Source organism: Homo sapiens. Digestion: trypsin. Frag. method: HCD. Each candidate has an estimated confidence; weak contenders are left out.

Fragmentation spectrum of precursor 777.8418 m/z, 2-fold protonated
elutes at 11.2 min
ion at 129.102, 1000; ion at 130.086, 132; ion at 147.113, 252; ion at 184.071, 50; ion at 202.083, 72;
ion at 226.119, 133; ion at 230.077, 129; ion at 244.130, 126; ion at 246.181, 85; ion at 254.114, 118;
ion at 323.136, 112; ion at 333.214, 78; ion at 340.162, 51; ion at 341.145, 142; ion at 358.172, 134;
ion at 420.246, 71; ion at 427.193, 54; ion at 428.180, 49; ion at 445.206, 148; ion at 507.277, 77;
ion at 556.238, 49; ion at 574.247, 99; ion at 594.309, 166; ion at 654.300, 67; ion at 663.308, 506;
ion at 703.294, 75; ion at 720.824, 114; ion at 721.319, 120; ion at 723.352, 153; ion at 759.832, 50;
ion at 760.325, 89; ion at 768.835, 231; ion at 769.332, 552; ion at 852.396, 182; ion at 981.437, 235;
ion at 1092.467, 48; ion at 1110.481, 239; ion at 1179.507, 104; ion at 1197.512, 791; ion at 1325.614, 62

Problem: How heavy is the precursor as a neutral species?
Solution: The neutral mass is 1553.669 Da, from (m/z − 1.00728) × 2.

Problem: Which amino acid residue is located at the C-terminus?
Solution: Lysine, symbol K.

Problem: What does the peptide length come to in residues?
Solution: The peptide is 14 residues long.

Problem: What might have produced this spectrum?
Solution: NDKSEEEQ[Deamidated]SSSSVK
Assignment confidence: almost certain

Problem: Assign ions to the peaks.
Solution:
129.102,y1-H2O
130.086,y1-NH3
147.113,y1
202.083,a2
230.077,b2
244.130,internal DK
246.181,y2
333.214,y3
340.162,b3-H2O
341.145,b3-NH3
358.172,b3
420.246,y4
427.193,b4-H2O
428.180,b4-NH3
445.206,b4
507.277,y5
556.238,b5-H2O
574.247,b5
594.309,y6
654.300,y12-H2O++
663.308,y12++
703.294,b6
720.824,y13++
721.319,y13++ isotope
723.352,y7
768.835,precursor-H2O++
769.332,precursor-NH3++
852.396,y8
981.437,y9
1092.467,y10-H2O
1110.481,y10
1179.507,y11-H2O
1197.512,y11
1325.614,y12

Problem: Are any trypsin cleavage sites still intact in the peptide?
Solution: The missed-cleavage count is 1, with no cut after K3.

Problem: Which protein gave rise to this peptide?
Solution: Heterogeneous nuclear ribonucleoproteins C1/C2 (HNRNPC, P07910), residues 230 to 243.

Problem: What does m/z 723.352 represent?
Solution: m/z 723.352: y7, the last 7 residues (QSSSSVK), charge 1+.